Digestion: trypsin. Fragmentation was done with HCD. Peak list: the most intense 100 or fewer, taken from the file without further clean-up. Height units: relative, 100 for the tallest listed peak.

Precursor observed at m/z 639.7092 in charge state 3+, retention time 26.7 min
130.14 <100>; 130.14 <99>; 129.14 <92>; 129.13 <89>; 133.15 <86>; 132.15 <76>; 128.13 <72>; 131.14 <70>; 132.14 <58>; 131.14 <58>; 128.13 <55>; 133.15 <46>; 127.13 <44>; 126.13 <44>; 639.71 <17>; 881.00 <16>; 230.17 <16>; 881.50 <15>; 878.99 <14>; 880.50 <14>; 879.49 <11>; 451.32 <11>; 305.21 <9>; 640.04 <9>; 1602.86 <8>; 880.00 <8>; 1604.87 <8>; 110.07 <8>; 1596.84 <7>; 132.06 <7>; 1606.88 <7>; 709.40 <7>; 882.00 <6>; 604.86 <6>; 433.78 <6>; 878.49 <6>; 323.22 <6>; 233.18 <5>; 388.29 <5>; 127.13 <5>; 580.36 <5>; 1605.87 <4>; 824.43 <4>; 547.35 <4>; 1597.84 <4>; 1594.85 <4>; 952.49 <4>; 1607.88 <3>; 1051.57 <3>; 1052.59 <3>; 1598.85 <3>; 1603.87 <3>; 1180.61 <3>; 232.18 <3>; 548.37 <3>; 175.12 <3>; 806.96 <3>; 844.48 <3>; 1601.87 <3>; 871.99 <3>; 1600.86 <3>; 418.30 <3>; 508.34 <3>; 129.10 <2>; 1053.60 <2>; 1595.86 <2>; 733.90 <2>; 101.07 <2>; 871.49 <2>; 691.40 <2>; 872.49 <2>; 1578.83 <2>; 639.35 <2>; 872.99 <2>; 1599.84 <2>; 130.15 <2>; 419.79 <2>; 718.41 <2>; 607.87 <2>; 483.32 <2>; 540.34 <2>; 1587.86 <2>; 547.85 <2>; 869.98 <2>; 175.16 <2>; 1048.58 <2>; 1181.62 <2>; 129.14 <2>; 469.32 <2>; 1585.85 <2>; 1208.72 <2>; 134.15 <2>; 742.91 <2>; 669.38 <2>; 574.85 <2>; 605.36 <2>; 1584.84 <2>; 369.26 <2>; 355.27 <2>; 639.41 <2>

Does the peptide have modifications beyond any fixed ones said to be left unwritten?
Yes, record a TMTpro tag on the N-terminus, a TMTpro tag on K1 and a TMTpro tag on K8.

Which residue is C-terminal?
Lysine, written K.

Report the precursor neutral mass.
1916.106 Da, the result of (m/z minus 1.00728) times 3.

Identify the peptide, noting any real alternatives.
  [+304.2071]-K[+304.2071]EVQDEEK[+304.2071] [99%]

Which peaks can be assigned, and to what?
451.32: y1
580.36: y2
709.40: y3
824.43: y4
952.49: y5
1180.61: y7
369.26: b1 2+
433.78: b2 2+
483.32: b3 2+
547.35: b4 2+
1208.72: b5
604.86: b5 2+
669.38: b6 2+
733.90: b7 2+
691.40: y3-H2O
639.71: p 3+
101.07: imm. Q
305.21: intact tag
126.13: reporter ion
127.13: reporter ion
127.13: reporter ion
128.13: reporter ion
128.13: reporter ion
129.13: reporter ion
129.14: reporter ion
129.14: reporter ion
130.14: reporter ion
130.14: reporter ion
130.15: reporter ion
131.14: reporter ion
131.14: reporter ion
132.14: reporter ion
132.15: reporter ion
133.15: reporter ion
133.15: reporter ion
134.15: reporter ion
547.85: b4 2+ 13C
605.36: b5 2+ 13C
640.04: p 3+ 13C
1181.62: y7 13C

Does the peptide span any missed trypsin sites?
Count: 1. Location: after K1.

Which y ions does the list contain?
y1, y2, y3, y4, y5 and y7.